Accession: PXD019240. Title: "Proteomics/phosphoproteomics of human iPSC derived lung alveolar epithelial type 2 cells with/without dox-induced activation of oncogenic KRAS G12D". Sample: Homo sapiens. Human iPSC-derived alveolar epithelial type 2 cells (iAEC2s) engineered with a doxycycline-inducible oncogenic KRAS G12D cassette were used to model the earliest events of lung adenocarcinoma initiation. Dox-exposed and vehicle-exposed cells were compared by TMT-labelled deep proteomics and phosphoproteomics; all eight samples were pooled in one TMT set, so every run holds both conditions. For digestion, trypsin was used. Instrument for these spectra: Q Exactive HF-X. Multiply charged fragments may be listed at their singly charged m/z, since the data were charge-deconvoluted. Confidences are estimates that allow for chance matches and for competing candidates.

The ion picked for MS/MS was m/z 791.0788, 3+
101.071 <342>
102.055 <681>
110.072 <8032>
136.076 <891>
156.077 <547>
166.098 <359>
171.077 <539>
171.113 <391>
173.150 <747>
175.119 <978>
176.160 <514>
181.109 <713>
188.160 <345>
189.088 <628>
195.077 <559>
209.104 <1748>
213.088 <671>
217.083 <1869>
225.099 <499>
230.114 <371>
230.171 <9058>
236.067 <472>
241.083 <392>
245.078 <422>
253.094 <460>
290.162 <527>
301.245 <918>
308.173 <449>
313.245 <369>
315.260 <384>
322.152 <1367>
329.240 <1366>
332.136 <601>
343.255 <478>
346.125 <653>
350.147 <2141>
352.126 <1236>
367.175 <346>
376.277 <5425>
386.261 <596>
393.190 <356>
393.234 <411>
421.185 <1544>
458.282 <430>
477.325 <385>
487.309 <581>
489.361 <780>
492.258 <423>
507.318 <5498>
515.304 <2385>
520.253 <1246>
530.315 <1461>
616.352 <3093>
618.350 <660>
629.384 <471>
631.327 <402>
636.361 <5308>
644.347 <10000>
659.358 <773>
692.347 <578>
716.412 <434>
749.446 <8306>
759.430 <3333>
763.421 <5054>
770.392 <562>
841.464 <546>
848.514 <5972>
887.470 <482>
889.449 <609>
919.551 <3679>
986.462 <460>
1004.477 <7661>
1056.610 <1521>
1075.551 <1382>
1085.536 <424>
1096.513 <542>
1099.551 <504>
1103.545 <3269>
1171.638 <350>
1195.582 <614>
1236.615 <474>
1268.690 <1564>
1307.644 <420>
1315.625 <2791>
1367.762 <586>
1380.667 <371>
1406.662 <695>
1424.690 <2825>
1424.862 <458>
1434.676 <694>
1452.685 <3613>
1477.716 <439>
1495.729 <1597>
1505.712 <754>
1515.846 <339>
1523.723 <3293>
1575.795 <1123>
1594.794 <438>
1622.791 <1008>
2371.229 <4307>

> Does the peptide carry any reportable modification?
Yes. What should be reported: a TMT 6/10/11-plex tag on K6 and a TMT 6/10/11-plex tag on K17.

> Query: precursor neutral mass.
First m/z − 1.00728, then × 3: 2370.215 Da.

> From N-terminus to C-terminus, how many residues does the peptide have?
17 amino acid residues.

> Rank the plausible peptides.
TDEEGK[TMT6plex]DVPDHAVLEMK[TMT6plex]
Assignment confidence: very high, 99%

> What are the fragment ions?
102.055 is E immonium, 110.072 is H immonium, 171.113 is internal AV, 181.109 is internal HA-CO, 189.088 is a2, 209.104 is internal HA, 213.088 is internal PD, 217.083 is b2, 225.099 is internal DH-CO, 230.171 is tag ion, 245.078 is internal DE, 253.094 is internal DH, 308.173 is internal HAV, 346.125 is b3, 350.147 is internal PDH, 376.277 is y1, 421.185 is internal PDHA, 507.318 is y2, 520.253 is internal PDHAV, 530.315 is internal GK[TMT6plex]D, 618.350 is y3-H2O, 629.384 is internal GK[TMT6plex]DV, 636.361 is y3, 659.358 is internal EGK[TMT6plex]D, 749.446 is y4, 848.514 is y5, 889.449 is b6, 919.551 is y6, 986.462 is b7-H2O, 1004.477 is b7, 1056.610 is y7, 1075.551 is a8, 1085.536 is b8-H2O, 1103.545 is b8, 1171.638 is y8, 1268.690 is y9, 1315.625 is b10, 1367.762 is y10, 1424.690 is a11, 1434.676 is b11-H2O, 1452.685 is b11, 1495.729 is a12, 1505.712 is b12-H2O, 1523.723 is b12, 1594.794 is a13, 1622.791 is b13, 2371.229 is precursor

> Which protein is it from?
Heterogeneous nuclear ribonucleoprotein U-like protein 1 (HNRNPUL1, Q9BUJ2), residues 546 to 562.

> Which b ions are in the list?
b2, b3, b6, b7, b8, b10, b11, b12 and b13.

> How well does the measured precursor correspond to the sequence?
Error +0.1 ppm vs. calculated m/z 791.0787.

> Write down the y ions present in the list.
y1, y2, y3, y4, y5, y6, y7, y8, y9 and y10.